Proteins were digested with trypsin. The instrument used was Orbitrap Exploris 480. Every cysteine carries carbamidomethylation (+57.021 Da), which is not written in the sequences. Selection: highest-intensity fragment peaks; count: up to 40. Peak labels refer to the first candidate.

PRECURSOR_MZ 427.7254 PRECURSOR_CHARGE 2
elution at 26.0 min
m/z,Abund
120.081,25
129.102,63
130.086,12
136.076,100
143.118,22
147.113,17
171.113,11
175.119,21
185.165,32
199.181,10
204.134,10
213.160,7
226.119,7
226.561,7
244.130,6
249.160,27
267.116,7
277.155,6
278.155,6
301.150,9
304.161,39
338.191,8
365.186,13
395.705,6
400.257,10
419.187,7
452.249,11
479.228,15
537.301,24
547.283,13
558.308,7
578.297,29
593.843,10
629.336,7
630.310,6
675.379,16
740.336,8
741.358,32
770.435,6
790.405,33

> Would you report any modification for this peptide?
The answer is no.

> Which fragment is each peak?
ion	m/z
y(1)	147.11
y(2)	278.16
y(3)	365.19
y(4)	479.23
y(5)	578.30
y(6)	741.36
b(2)	277.16
y(1)-H2O	129.10
y(1)-NH3	130.09
a(2)	249.16
internal-VNS	301.15
imm Y	136.08

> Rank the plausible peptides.
IYVNSMK [0.99]

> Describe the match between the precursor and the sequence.
The error is -0.6 ppm, given a calculated m/z of 427.7257.